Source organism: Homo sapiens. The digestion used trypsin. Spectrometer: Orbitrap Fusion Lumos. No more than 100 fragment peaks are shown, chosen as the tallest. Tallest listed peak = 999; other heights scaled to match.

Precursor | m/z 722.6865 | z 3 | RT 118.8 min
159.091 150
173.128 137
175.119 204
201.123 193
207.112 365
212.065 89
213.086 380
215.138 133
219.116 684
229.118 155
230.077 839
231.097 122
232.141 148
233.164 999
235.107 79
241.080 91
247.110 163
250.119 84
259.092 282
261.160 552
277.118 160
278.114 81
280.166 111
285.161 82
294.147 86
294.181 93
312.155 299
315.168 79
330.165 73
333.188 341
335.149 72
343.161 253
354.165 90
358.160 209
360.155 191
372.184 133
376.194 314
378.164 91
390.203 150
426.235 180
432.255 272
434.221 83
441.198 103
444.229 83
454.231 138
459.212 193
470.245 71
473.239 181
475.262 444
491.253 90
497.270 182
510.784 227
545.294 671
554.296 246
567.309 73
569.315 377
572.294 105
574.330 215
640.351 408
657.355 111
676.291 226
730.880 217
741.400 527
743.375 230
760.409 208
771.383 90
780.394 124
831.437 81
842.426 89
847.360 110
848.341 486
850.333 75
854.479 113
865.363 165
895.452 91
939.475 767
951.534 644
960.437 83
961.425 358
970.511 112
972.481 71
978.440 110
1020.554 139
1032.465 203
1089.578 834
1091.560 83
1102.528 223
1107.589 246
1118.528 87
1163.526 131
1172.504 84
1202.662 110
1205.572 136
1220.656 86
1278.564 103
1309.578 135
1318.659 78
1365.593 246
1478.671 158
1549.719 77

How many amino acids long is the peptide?
It has 19 residues.

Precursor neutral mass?
Applying (m/z − 1.00728) × 3 yields 2165.038 Da.

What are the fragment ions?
{"y1 +R": 175.119, "y2 +G": 232.141, "y3 +T": 333.188, "y4 +V": 432.255, "y5 +H": 569.315, "y5 2+": 285.161, "y6 +A": 640.351, "y7 +T": 741.400, "y8 +L": 854.479, "y9 +P": 951.534, "y10 +S[Phospho]": 1118.528, "y11 +S": 1205.572, "y12 +L": 1318.659, "b2 +LF": 261.160, "b3 +E": 390.203, "b4 +T": 491.253, "y10-H3PO4": 1020.554, "y10-H3PO4 2+": 510.784, "y11-H3PO4": 1107.589, "y11-H3PO4 2+": 554.296, "b4-H2O": 473.239, "a2": 233.164, "internal ETV-H2O": 312.155, "internal ETV": 330.165, "internal VEE": 358.160, "internal FET-H2O": 360.155, "internal FET": 378.164}

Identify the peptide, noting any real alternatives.
LFETVEELSS[Phospho]PLTAHVTGR (confident)

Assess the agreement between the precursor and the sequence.
Error -1.3 ppm vs. calculated m/z 722.6875.

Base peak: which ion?
That peak, m/z 233.164, is a2: the first 2 residues (LF), charge 1+, minus CO.

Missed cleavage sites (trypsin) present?
None were missed.

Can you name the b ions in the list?
b2, b3 and b4.